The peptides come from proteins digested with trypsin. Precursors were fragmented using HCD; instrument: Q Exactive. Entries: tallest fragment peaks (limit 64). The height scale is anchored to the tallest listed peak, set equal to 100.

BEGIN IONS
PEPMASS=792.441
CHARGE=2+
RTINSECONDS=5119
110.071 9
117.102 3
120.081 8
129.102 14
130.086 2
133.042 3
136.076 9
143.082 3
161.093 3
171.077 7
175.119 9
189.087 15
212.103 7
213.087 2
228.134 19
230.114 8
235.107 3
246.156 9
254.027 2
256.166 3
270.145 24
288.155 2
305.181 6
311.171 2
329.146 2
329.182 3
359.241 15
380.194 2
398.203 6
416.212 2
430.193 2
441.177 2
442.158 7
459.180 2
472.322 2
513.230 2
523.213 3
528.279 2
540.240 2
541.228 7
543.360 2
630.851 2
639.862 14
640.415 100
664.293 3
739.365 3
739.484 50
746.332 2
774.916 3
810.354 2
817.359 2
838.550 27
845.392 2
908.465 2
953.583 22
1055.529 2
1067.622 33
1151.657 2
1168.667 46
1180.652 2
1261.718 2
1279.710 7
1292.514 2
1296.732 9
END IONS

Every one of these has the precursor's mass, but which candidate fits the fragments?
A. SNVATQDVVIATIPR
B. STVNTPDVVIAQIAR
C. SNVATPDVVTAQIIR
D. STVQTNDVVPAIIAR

D; STVQTNDVVPAIIAR. Series b and y, matched ions: 1 for A, 6 for B, 2 for C and 17 for D.

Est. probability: 0.99
Ion assignments:
640.415 → y(6)+
739.484 → y(7)+
1168.667 → y(11)+
1067.622 → y(10)+
838.550 → y(8)+
270.145 → b(3)-H2O+
953.583 → y(9)+
228.134 → internal VQ
189.087 → b(2)+
359.241 → y(3)+
639.862 → y(12)-H2O++
246.156 → y(2)+
1296.732 → y(12)+
175.119 → y(1)+
230.114 → internal QT
171.077 → b(2)-H2O+
212.103 → internal QT-H2O
1279.710 → y(12)-NH3+
398.203 → b(4)-H2O+
329.182 → internal TVQ
161.093 → a(2)+
311.171 → internal TVQ-H2O
1151.657 → y(11)-NH3+
543.360 → y(5)+
845.392 → b(8)+
288.155 → b(3)+
416.212 → b(4)+
430.193 → internal TNDV
329.146 → internal NDV
472.322 → y(4)+
746.332 → b(7)+